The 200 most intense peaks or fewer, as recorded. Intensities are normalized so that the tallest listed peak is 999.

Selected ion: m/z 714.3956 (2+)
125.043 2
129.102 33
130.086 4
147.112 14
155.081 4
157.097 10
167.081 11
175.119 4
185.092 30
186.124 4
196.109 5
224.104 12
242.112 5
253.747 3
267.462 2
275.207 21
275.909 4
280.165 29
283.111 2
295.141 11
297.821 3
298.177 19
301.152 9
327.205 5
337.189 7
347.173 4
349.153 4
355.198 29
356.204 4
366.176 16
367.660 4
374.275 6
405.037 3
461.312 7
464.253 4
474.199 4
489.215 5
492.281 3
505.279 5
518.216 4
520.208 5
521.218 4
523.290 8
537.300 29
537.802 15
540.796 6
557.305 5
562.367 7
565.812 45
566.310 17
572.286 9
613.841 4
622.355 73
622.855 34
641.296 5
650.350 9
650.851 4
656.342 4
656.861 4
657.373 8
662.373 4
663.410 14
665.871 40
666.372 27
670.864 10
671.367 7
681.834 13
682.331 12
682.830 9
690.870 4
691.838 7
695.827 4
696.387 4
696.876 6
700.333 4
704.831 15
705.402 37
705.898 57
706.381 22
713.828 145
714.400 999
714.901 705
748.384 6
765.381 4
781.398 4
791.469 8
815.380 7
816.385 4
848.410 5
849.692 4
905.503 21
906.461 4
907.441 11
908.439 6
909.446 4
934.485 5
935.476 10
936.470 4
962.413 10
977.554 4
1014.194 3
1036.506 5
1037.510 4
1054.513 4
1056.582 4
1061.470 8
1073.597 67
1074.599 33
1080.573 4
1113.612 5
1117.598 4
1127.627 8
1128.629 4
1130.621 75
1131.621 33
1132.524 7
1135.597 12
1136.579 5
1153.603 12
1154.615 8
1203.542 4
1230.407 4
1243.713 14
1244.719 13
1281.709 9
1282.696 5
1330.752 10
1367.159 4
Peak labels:
129.102 y1-H2O
130.086 y1-NH3
147.112 y1
155.081 int(GP)
157.097 a2
167.081 b2-H2O
185.092 b2
275.207 y2
280.165 b3-H2O
298.177 b3
327.205 a4
337.189 b4-H2O
355.198 b4
356.204 b4 13C
374.275 y3
461.312 y4
505.279 b6-H2O
523.290 b6
537.300 y10²⁺
537.802 y10²⁺ 13C
557.305 y11-NH3²⁺
562.367 y5
565.812 y11²⁺
566.310 y11²⁺ 13C
613.841 y12-NH3²⁺
622.355 y12²⁺
622.855 y12²⁺ 13C
656.861 y13-H2O²⁺
663.410 y6
665.871 y13²⁺
666.372 y13²⁺ 13C
705.402 parent-H2O²⁺
705.898 parent-NH3²⁺
714.400 parent²⁺
714.901 parent²⁺ 13C
765.381 b8
791.469 y7
848.410 b9-H2O
905.503 y8
1036.506 b11-H2O
1037.510 b11-H2O 13C
1054.513 b11
1056.582 y10-NH3
1073.597 y10
1074.599 y10 13C
1113.612 y11-NH3
1130.621 y11
1131.621 y11 13C
1135.597 b12-H2O
1136.579 b12-NH3
1153.603 b12
1154.615 b12 13C
1243.713 y12
1244.719 y12 13C
1330.752 y13
Sequences that fit:
* PSLGPANQTTSVKK, 99%
Mods: none
Calculated monoisotopic mass: 1426.7780 Da
Precursor error: -0.9 ppm
Intensity explained: 82%
Precursor neutral mass: 1426.777 Da

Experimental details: Sample details: run type: standard. For these spectra the fragmentation method was HCD. No biological sample was used; the peptides were synthesised.